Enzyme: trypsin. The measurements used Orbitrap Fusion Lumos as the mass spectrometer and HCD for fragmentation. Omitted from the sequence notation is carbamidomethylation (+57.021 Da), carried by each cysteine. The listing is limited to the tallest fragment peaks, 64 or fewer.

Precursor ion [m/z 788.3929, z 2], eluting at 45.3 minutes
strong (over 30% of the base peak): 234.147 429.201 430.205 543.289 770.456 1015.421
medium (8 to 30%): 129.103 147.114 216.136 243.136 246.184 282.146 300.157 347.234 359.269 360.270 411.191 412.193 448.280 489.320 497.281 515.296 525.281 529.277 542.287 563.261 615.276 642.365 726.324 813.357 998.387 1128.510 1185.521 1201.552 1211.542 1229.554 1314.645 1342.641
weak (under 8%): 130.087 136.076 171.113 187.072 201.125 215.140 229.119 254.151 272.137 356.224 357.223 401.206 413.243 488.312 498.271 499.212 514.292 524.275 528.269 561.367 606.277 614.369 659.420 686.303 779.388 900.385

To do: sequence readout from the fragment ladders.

The precursor has m/z 788.3929 and charge 2+, which gives a neutral mass of 1574.771 Da.

Stepping through the y ions from the C-terminus, beginning from water plus a proton (19.018):
y1 147.114: +128.096 = K
y2 234.147: +87.033 = S
y3 347.234: +113.087 = L/I
y4 448.280: +101.046 = T
y5 561.367: +113.087 = L/I
Last y ion to whole peptide (MH+): 1014.41 = unidentified residues

b series, N-terminal end first, starting from the mass of a proton (1.007):
b2 272.137: +271.130 = possibly D + R
b4 563.261: +291.124 = possibly Q + Y
b5 726.324: +163.063 = Y
b6 813.357: +87.033 = S
b7 900.385: +87.028 = S
b8 1015.421: +115.036 = D
b9 1128.510: +113.089 = L/I
b10 1229.554: +101.044 = T
b11 1342.641: +113.087 = L/I
Last b -> MH+ - H2O (whole peptide): 215.13 = possibly K + S

So far the sequence reads [271.130][291.124]YSSDLTLSK, with masses in place of the unread parts. Leu and Ile weigh the same, so both are written L.

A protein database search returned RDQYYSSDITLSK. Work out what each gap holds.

RD accounts for the 271.130 gap (calc. 271.128).
QY accounts for the 291.124 gap (calc. 291.122).
Calculated mass 1574.758 Da; observed 1574.771 Da.

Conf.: 99%
Fragment assignments: {"147.114": "y(1)", "234.147": "y(2)", "347.234": "y(3)", "448.280": "y(4)", "561.367": "y(5)", "272.137": "b(2)", "563.261": "b(4)", "726.324": "b(5)", "813.357": "b(6)", "900.385": "b(7)", "1015.421": "b(8)", "1128.510": "b(9)", "1229.554": "b(10)", "615.276": "b(10)²⁺", "1342.641": "b(11)", "129.103": "y(1)-H2O", "130.087": "y(1)-NH3", "216.136": "y(2)-H2O", "998.387": "b(8)-NH3", "499.212": "b(8)-H2O²⁺", "1211.542": "b(10)-H2O", "606.277": "b(10)-H2O²⁺", "1201.552": "a(10)", "1314.645": "a(11)", "779.388": "prec-H2O²⁺", "201.125": "internal-LS", "215.140": "internal-IT", "229.119": "internal-DI", "136.076": "immonium Y"}